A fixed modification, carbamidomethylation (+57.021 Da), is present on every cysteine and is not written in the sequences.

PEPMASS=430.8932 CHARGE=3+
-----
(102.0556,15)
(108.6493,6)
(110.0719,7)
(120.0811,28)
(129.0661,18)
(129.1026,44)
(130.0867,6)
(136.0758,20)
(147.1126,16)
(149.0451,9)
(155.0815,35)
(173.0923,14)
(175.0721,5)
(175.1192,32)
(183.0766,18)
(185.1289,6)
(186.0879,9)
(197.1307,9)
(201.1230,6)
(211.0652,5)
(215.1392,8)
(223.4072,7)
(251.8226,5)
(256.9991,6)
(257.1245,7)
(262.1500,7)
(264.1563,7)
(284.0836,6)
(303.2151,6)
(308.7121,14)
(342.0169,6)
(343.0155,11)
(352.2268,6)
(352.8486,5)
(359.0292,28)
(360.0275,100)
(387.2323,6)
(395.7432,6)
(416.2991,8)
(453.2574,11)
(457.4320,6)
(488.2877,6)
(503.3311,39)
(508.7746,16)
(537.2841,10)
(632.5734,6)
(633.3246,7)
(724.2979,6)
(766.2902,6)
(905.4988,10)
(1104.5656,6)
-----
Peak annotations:
ion	m/z
y(1) +R	175.1192
y(2) +K	303.2151
y(3) +L	416.2991
y(4) +S	503.3311
y(5)^2 +I	308.7121
y(6)^2 +S	352.2268
y(7)^2 +S	395.7432
y(8) +D	905.4988
y(8)^2	453.2574
y(7)-NH3^2	387.2323
y(9)-NH3^2	508.7746
y(10)-NH3^2	537.2841
b(2)-H2O	183.0766
a(1)	102.0556
a(2)	173.0923
int(AGQ)	257.1245
Likeliest peptide: EAGQDSSISLKR
Confidence: 99%
Formula: C52H91N17O21
Error: +0.2 ppm
Matched intensity: 32%
Bond coverage: 8 of 11
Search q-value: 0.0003
Residues whose order the peaks leave open: E1-Q4

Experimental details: The sample originates from Arabidopsis thaliana. Peptides were produced with trypsin as the protease. Data acquired on Q Exactive. Charge deconvolution was applied to those fragments whose charge was readable.